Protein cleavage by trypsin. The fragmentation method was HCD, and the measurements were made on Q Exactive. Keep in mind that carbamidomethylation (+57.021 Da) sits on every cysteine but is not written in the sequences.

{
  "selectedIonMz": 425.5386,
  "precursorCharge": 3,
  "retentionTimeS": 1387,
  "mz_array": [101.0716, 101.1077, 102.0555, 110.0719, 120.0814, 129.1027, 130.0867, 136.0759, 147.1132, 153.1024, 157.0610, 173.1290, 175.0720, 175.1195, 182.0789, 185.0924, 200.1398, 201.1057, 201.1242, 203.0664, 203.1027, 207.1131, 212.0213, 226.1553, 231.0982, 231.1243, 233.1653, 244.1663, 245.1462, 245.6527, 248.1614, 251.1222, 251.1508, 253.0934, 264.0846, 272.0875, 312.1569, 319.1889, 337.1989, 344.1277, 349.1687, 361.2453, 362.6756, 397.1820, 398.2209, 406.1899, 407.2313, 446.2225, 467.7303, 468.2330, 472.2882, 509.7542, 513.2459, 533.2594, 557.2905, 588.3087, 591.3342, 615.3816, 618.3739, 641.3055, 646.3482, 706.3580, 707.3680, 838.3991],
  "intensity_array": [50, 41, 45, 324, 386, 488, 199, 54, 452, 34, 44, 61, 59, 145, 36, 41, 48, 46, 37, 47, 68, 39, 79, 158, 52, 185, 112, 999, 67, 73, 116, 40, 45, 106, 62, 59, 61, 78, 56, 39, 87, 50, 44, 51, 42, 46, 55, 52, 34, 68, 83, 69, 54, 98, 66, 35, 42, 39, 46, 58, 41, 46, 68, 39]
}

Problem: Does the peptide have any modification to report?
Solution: Yes, the peptide carries deamidation on N9.

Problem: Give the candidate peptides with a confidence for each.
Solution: {"FIHDQTSSN[+0.9840]PK": "98%"}

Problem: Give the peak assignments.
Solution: 147.1132 is y1 | 244.1663 is y2 | 446.2225 is y4 | 533.2594 is y5 | 398.2209 is b3 | 513.2459 is b4 | 641.3055 is b5 | 129.1027 is y1-18 | 130.0867 is y1-17 | 226.1553 is y2-18 | 362.6756 is b6-18^2 | 406.1899 is b7-18^2 | 233.1653 is a2 | 157.0610 is SS-18 internal | 175.0720 is SS internal | 203.0664 is SN[+0.9840] internal | 251.1508 is IH internal | 253.0934 is HD internal | 101.0716 is Q immonium | 101.1077 is K immonium | 110.0719 is H immonium | 120.0814 is F immonium

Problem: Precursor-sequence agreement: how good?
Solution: By calculation the m/z is 425.5386, which means an error of +0.1 ppm.